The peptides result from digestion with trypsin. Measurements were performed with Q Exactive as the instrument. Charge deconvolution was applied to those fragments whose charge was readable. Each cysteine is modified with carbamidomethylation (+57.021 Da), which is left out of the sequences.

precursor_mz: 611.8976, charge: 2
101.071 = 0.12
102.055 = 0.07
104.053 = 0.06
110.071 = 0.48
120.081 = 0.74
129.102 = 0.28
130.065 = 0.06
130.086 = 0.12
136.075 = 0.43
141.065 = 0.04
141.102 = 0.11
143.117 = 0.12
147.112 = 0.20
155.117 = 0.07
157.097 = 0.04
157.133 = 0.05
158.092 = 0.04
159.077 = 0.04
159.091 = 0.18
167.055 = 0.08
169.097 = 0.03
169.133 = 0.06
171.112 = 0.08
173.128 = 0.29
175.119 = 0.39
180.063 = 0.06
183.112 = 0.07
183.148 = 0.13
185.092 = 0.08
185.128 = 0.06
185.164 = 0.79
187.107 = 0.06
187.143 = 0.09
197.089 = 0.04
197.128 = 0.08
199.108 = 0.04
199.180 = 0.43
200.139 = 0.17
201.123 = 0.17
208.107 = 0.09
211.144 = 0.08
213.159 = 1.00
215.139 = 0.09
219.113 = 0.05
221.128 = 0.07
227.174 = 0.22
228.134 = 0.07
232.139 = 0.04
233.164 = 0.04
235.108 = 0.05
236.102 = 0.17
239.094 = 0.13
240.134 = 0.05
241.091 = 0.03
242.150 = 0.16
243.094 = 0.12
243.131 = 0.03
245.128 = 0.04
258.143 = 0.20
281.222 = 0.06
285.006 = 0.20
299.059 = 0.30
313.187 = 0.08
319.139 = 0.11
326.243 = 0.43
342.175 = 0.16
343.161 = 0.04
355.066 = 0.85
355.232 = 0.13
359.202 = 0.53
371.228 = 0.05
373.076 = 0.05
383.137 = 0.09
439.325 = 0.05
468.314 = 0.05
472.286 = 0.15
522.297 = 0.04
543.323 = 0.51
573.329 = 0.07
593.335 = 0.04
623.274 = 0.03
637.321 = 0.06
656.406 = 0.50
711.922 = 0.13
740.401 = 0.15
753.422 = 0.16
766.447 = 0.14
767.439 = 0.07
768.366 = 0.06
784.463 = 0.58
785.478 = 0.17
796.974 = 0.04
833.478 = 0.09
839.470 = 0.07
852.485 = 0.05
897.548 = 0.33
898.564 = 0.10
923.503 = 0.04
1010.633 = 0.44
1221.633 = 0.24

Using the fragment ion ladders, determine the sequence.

From precursor m/z 611.8976 and charge 2+, the neutral mass comes to 1221.781 Da.

From the C-terminus, the y series, with water plus one proton (19.018) as its origin:
y1 175.119: +156.101 = R
y3 359.202: +184.083 = tentatively P + S, order unknown
y4 472.286: +113.084 = L/I
y5 543.323: +71.037 = A
y6 656.406: +113.083 = L/I
y7 784.463: +128.057 = Q
y8 897.548: +113.085 = L/I
y9 1010.633: +113.085 = L/I
The whole peptide (MH+) lies 212.15 above the last y ion, matching tentatively L/I + V, order unknown

The b series is read from the N-terminus and starts from a proton (1.007):
b2 213.159: +212.152 = tentatively L/I + V, order unknown
b3 326.243: +113.084 = L/I
b4 439.325: +113.082 = L/I

Sequence with mass gaps: {212.152}LLQLAL{184.083}R. L stands for leucine or isoleucine, which have the same mass.

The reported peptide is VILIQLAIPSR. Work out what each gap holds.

212.152 Da is VI, whose residues add up to 212.152.
184.083 Da is PS, whose residues add up to 184.085.
Total: 1221.781 Da calculated, 1221.781 Da from the precursor.

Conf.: almost certain
Peak identities:
- 101.071: immonium Q
- 158.092: y1-NH3
- 175.119: y1
- 185.164: a2
- 213.159: b2
- 313.187: int QLA
- 326.243: b3
- 342.175: y3-NH3
- 355.232: int LIQ
- 359.202: y3
- 439.325: b4
- 468.314: int ILIQ
- 472.286: y4
- 543.323: y5
- 656.406: y6
- 766.447: y7-H2O
- 767.439: y7-NH3
- 784.463: y7
- 897.548: y8
- 1010.633: y9